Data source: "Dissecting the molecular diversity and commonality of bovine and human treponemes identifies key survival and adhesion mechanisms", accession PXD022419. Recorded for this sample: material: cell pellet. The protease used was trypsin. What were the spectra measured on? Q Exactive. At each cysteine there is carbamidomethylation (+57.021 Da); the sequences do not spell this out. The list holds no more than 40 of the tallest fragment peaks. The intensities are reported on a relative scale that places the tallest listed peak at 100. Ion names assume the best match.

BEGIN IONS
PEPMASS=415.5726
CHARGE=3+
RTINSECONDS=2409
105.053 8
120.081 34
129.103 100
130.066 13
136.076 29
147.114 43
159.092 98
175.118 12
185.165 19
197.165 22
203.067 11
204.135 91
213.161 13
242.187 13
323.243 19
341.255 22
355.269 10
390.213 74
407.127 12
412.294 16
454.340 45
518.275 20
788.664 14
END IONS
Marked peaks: 147.114 (y1 +K) | 204.135 (y2 +G) | 390.213 (y3 +W) | 518.275 (y5 +GA) | 242.187 (b2 +KL) | 341.255 (b3 +V) | 454.340 (b4 +I) | 129.103 (y1-H2O) | 323.243 (b3-H2O) | 185.165 (int. LV-CO) | 203.067 (int. SD) | 213.161 (int. LV) | 159.092 (Imm-W)
Best candidate: KLVIASDGAWGK 0.99
Modifications: none | Elemental formula: C57H93N15O16 | Precursor mass error: +2.8 ppm | Intensity explained: 77% | Cleavages seen: 7 of 11 | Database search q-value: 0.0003 | Measured neutral mass: 1243.696 Da | Residues the ladder does not order: K1-L2, A5-D7, G8-A9